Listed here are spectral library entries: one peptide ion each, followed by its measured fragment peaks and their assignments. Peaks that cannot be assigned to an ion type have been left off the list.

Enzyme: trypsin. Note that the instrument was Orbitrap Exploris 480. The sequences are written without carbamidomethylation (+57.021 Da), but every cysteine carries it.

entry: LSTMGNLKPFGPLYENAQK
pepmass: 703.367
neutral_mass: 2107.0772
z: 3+
peaks:
  129.102: 71  # y1-H2O
  130.086: 7  # y1-NH3
  136.076: 8  # Imm-Y
  147.113: 8  # y1
  172.072: 18  # int(GN)
  173.128: 26  # a2
  183.113: 8  # b2-H2O
  201.123: 18  # b2
  205.100: 19  # int(TM-CO)
  211.145: 5  # int(PL)
  217.134: 7  # int(PF-CO)
  233.096: 4  # int(TM)
  242.187: 12  # int(LK)
  245.129: 4  # int(PF)
  257.161: 8  # y2-H2O
  258.144: 9  # y2-NH3
  275.172: 8  # y2
  284.160: 32  # b3-H2O
  285.158: 13  # int(GNL)
  302.171: 6  # b3
  303.113: 17  # int(MGN)
  346.209: 5  # y3
  404.159: 6  # int(TMGN)
  416.196: 5  # int(MGNL)
  430.245: 4  # int(KPFG)
  460.250: 13  # y4
  481.752: 8  # y8^2
  512.286: 4  # int(PFGPL)
  589.292: 15  # y5
  632.321: 11  # y11^2
  675.355: 5  # int(PFGPLY)
  696.374: 10  # y12^2
  752.357: 27  # y6
  838.441: 14  # y15^2
  865.441: 12  # y7
  903.969: 8  # y16^2
  954.492: 7  # y17^2
  954.987: 9  # y17^2 isotope
  962.498: 17  # y8
  989.484: 7  # y18-NH3^2
  998.003: 9  # y18^2
  1019.514: 25  # y9
  1166.586: 10  # y10
  1245.628: 5  # y11-H2O
  1246.607: 12  # y11-NH3
  1263.636: 100  # y11
  1391.746: 10  # y12
Confidence: 99%

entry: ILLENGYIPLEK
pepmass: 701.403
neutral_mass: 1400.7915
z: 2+
peaks:
  129.102: 4  # y1-H2O
  130.087: 3  # y1-NH3
  136.076: 5  # Imm-Y
  147.113: 6  # y1
  183.149: 3  # int(IP-CO)
  199.181: 65  # a2
  211.144: 5  # int(IP)
  215.139: 10  # int(LE-CO)
  227.175: 63  # b2
  243.134: 11  # int(LE)
  258.144: 7  # y2-H2O
  276.154: 16  # y2
  277.154: 2  # int(YI)
  334.176: 3  # int(GYI)
  335.137: 7  # int(NGY)
  340.188: 10  # int(PLE)
  340.260: 7  # b3
  356.218: 4  # int(LLE)
  357.175: 3  # int(LEN)
  448.220: 3  # int(NGYI)
  464.174: 4  # int(ENGY)
  468.280: 4  # y4-H2O
  469.298: 2  # b4
  486.293: 100  # y4
  599.378: 13  # y5
  623.341: 3  # b6-NH3
  762.436: 5  # y6
  803.431: 2  # b7
  819.450: 11  # y7
  916.476: 5  # y8-NH3
  933.505: 22  # y8
  1044.545: 3  # y9-H2O
  1045.536: 3  # y9-NH3
  1062.543: 19  # y9
  1175.625: 17  # y10
Confidence: 99%

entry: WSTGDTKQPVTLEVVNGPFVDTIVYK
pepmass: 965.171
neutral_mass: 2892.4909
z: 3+
peaks:
  129.103: 26  # y1-H2O
  147.113: 27  # y1
  159.091: 55  # Imm-W
  169.134: 17  # int(PV-CO)
  187.145: 21  # int(TL-CO)
  197.127: 18  # int(PV)
  215.139: 19  # int(TL)
  243.132: 19  # int(LE)
  274.118: 16  # b2
  310.177: 23  # y2
  409.244: 25  # y3
  541.304: 35  # y9^2
  550.774: 16  # b10^2
  592.786: 20  # b11-NH3^2
  623.372: 28  # y5
  648.824: 16  # b12-H2O^2
  657.833: 23  # b12^2
  722.362: 48  # b13^2
  738.408: 46  # y6
  837.470: 19  # y7
  904.416: 47  # b8
  1081.600: 69  # y9
  1100.543: 30  # b10
  1101.545: 34  # b10 isotope
  1138.612: 100  # y10
  1201.584: 18  # b11
  1235.626: 27  # y11-NH3
  1252.657: 73  # y11
  1351.732: 22  # y12
Confidence: 99%